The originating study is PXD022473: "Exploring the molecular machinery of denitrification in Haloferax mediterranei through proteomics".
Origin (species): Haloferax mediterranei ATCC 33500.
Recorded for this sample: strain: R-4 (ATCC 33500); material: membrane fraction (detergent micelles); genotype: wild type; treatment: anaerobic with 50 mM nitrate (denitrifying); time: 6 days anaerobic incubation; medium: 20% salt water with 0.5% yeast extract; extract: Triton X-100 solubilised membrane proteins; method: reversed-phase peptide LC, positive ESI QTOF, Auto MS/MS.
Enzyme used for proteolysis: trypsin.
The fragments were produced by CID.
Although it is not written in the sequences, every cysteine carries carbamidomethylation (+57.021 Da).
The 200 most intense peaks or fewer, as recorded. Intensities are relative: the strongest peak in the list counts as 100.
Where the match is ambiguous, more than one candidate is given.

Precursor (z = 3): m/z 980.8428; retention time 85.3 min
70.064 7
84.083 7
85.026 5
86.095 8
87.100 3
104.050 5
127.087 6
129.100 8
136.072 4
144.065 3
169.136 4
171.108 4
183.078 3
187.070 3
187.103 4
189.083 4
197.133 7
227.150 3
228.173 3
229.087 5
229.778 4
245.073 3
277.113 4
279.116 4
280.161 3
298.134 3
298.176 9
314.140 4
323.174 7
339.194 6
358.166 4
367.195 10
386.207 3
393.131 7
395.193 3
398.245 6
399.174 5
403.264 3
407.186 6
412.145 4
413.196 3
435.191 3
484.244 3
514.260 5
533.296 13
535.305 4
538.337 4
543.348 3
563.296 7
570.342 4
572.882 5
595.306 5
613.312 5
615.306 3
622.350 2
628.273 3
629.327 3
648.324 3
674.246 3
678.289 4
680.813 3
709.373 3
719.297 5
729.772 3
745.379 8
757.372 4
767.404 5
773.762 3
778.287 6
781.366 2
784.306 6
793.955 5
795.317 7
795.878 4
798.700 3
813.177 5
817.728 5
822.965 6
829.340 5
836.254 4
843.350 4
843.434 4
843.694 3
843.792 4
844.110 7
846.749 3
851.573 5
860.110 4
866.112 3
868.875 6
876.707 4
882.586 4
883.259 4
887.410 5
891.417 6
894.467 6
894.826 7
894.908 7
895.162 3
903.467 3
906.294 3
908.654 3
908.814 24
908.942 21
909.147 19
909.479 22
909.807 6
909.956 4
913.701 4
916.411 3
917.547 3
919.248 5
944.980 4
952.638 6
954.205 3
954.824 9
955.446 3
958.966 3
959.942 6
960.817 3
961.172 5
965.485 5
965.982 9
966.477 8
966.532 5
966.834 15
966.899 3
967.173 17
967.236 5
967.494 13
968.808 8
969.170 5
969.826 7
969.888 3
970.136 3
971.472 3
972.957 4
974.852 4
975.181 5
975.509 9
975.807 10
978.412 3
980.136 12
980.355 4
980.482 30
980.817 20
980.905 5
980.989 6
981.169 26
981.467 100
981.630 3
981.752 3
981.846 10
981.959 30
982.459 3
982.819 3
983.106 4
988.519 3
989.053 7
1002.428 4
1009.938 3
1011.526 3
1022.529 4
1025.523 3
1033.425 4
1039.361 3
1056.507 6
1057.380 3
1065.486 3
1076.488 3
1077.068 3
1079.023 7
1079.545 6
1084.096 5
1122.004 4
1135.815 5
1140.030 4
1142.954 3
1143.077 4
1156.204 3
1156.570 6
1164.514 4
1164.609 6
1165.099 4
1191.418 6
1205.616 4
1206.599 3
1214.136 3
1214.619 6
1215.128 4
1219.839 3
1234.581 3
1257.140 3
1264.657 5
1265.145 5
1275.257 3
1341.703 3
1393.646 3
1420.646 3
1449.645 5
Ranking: {"DTPVTVK[Carbamyl]NLIPTGLHGHGWEPDASVTR": "outside chance"}
Measured neutral mass: 2939.507 Da
Marked peaks:
m/z 533.296: y5
m/z 648.324: y6
m/z 745.379: y7
m/z 781.366: y14++
m/z 908.942: y17++
m/z 965.485: y18++
m/z 1164.609: y21++
m/z 1214.136: y22++
m/z 1264.657: y23++
m/z 908.814: y25+++
m/z 314.140: b3
m/z 413.196: b4
m/z 514.260: b5
m/z 613.312: b6
m/z 1205.616: y22-NH3++
m/z 395.193: b4-H2O
m/z 595.306: b6-H2O
m/z 767.404: b7-NH3
m/z 1025.523: b19-NH3++
m/z 974.852: p-H2O+++
m/z 70.064: immonium P
m/z 86.095: immonium L/I
m/z 909.147: y25+++ M+1
m/z 909.479: y25+++ M+2
m/z 909.807: y25+++ M+3
m/z 965.982: y18++ M+1
m/z 966.477: y18++ M+2
m/z 975.181: p-H2O+++ M+1
m/z 975.509: p-H2O+++ M+2